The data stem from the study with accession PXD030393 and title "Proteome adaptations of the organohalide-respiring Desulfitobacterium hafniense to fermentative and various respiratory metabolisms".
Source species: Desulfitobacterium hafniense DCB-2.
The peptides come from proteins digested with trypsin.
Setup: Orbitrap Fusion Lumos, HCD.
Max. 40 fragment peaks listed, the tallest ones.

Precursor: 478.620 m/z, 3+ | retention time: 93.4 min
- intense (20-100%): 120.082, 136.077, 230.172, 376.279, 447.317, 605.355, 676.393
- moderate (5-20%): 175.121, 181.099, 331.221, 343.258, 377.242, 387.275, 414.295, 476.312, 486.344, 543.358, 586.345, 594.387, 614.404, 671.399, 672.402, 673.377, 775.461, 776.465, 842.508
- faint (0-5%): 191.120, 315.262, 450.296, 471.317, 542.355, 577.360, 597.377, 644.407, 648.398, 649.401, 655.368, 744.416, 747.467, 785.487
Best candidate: [+229.1629]-LAGDSFQVIVR
Probability correct: 99%
Mods: a TMT 6/10/11-plex tag on the N-terminus | Backbone bonds with an ion: 9 of 10 | Taxon: Desulfitobacterium hafniense | Precursor neutral mass: 1432.838 Da | Order taken from the database: I9-V10
Matched peaks: 120.082 = F immonium, 175.121 = y1, 230.172 = cleaved tag, 315.262 = a1, 343.258 = b1, 387.275 = y3, 414.295 = b2, 471.317 = b3, 486.344 = y4, 586.345 = b4, 597.377 = y5-NH3, 614.404 = y5, 655.368 = b5-H2O, 673.377 = b5